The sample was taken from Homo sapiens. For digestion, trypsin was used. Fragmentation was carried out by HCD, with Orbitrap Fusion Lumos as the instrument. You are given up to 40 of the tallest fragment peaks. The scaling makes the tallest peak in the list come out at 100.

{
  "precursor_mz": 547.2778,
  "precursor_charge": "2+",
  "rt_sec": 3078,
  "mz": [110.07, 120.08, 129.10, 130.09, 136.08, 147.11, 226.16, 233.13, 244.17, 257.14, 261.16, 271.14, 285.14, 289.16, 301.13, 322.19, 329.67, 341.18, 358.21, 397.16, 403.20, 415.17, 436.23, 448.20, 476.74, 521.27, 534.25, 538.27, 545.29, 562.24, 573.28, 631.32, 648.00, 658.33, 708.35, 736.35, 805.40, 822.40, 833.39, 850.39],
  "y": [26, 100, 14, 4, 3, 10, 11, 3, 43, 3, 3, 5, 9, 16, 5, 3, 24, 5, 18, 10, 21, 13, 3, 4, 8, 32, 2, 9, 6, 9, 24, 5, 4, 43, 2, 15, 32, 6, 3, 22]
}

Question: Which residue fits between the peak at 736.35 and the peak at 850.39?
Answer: With a residue mass of 114.04, asparagine (N) matches the gap of 114.04.

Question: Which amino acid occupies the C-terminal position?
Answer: Lysine, i.e. K.

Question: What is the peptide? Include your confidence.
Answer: (fo)-LFFHYNPK
ID confidence: 0.90

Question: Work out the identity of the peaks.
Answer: 120.08 = imm. F, 244.17 = y2, 658.33 = y5, 521.27 = y4, 805.40 = y6, 110.07 = imm. H, 573.28 = b4, 329.67 = y5^2+, 850.39 = b6, 403.20 = y6^2+, 358.21 = y3, 289.16 = b2, 736.35 = b5, 129.10 = y1-H2O, 415.17 = int. HYN, 226.16 = y2-H2O, 147.11 = y1, 285.14 = int. FH, 562.24 = int. FHYN, 538.27 = p-H2O^2+, 476.74 = y7^2+, 545.29 = a4, 822.40 = a6, 271.14 = b2-H2O, 341.18 = y3-NH3, 301.13 = int. HY, 448.20 = int. FHY, 130.09 = y1-NH3, 136.08 = imm. Y, 257.14 = int. FH-CO, 261.16 = a2, 436.23 = b3, 708.35 = a5

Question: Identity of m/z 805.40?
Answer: The identity of the m/z 805.40 peak is y6: the last 6 residues (FHYNPK), charge 1+.